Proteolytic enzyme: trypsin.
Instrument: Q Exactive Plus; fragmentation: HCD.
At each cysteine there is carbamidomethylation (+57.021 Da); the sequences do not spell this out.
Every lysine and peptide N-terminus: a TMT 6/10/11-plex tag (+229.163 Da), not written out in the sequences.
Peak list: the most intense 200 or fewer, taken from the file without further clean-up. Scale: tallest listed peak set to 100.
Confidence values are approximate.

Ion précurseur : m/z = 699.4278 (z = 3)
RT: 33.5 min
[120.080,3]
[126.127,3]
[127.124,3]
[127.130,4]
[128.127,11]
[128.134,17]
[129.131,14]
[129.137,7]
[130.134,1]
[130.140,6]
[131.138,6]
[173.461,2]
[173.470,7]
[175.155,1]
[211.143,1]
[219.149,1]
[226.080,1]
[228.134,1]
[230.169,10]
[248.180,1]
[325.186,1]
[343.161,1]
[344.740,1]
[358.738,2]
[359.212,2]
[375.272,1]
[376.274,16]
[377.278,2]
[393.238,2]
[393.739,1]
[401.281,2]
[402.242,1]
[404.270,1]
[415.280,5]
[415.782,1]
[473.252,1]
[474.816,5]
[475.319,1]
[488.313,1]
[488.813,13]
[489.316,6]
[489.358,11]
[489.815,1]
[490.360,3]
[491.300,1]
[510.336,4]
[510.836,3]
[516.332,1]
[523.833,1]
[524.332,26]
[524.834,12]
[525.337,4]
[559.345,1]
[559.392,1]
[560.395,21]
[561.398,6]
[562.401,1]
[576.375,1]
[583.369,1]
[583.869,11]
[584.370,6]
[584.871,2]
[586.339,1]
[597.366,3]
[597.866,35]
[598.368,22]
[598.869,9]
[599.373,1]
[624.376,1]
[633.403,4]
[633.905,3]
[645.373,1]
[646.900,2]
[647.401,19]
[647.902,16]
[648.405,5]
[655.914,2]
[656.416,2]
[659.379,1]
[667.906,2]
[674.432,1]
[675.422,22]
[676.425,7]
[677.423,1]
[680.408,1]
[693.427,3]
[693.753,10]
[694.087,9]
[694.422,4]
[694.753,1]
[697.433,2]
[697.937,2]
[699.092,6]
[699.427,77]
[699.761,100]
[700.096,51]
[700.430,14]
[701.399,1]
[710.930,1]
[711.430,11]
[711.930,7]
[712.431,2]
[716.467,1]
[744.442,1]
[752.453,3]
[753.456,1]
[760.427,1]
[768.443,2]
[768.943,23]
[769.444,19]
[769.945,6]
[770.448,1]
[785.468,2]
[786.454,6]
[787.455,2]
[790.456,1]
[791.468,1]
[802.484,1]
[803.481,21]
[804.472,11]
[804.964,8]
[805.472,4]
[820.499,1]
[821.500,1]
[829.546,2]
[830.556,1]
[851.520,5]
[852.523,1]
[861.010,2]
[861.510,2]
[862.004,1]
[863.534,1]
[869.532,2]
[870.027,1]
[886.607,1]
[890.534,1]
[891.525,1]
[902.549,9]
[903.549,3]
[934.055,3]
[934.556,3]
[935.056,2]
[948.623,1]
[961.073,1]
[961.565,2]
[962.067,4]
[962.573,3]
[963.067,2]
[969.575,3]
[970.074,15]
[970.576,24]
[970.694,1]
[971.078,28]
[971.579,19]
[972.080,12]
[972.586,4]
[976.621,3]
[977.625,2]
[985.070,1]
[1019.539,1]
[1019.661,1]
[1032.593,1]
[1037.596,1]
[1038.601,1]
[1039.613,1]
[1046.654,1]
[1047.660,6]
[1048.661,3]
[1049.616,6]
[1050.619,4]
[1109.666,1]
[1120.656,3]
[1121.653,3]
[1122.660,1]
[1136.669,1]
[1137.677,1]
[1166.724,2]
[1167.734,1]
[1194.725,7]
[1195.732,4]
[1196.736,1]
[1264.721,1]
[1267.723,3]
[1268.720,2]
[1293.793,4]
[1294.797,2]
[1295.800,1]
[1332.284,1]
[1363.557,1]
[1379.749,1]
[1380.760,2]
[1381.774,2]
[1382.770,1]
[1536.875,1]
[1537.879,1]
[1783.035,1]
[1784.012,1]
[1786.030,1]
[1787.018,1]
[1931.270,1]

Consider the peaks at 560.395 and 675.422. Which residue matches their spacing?
Difference 115.027, in line with aspartate (D) (residue mass 115.027).

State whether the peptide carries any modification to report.
No modification to report.

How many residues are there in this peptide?
A total of 12 residues.

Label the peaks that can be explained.
376.27 y1 +K, 489.36 y2 +L, 560.40 y3 +A, 675.42 y4 +D, 803.48 y5 +Q, 402.24 y5^2, 902.55 y6 +V, 1049.62 y7 +F, 1120.66 y8 +A, 1267.72 y9 +F, 869.53 y11^2 +KL, 359.21 b1 +E, 716.47 b2 +K, 358.74 b2^2, 829.55 b3 +L, 415.28 b3^2, 976.62 b4 +F, 488.81 b4^2, 1047.66 b5 +A, 524.33 b5^2, 1194.73 b6 +F, 597.87 b6^2, 1293.79 b7 +V, 647.40 b7^2, 711.43 b8^2 +Q, 1536.88 b9 +D, 768.94 b9^2, 861.01 b11^2 +AL, 785.47 y5-H2O, 786.45 y5-NH3, 393.24 y5-H2O^2, 1032.59 y7-NH3, 760.43 b9-NH3^2, 948.62 a4, 1019.66 a5, 1166.72 a6, 693.43 parent-H2O^3, 693.75 parent-NH3^3, 699.43 parent^3, 228.13 int VQ, 343.16 int VQD, 120.08 immonium F, 230.17 intact tag, 126.13 reporter, 127.12 reporter, 127.13 reporter, 128.13 reporter, 128.13 reporter, 129.13 reporter, 129.14 reporter, 130.13 reporter, 130.14 reporter, 131.14 reporter, 377.28 y1+i, 393.74 y5-H2O^2+i, 415.78 b3^2+i, 489.32 b4^2+i, 489.82 b4^2+2i, 490.36 y2+i, 524.83 b5^2+i, 525.34 b5^2+2i, 561.40 y3+i, 562.40 y3+2i, 598.37 b6^2+i, 598.87 b6^2+2i, 599.37 b6^2+3i, 647.90 b7^2+i, 648.41 b7^2+2i, 676.43 y4+i, 677.42 y4+2i, 694.09 parent-NH3^3+i, 694.42 parent-NH3^3+2i, 694.75 parent-NH3^3+3i, 699.76 parent^3+i, 700.10 parent^3+2i, 700.43 parent^3+3i, 711.93 b8^2+i, 712.43 b8^2+2i, 769.44 b9^2+i, 769.95 b9^2+2i, 770.45 b9^2+3i, 787.46 y5-NH3+i, 830.56 b3+i, 861.51 b11^2+i, 862.00 b11^2+2i, 870.03 y11^2+i, 903.55 y6+i, 977.63 b4+i, 1048.66 b5+i, 1050.62 y7+i, 1121.65 y8+i, 1122.66 y8+2i, 1167.73 a6+i, 1195.73 b6+i, 1196.74 b6+2i, 1268.72 y9+i, 1294.80 b7+i, 1295.80 b7+2i, 1537.88 b9+i

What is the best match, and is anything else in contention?
#1 EKLFAFVQDALK (prob. 99%)

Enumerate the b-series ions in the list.
b1, b2, b3, b4, b5, b6, b7, b8, b9 and b11.

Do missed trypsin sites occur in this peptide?
Cleavage did not occur after K2; the total is 1.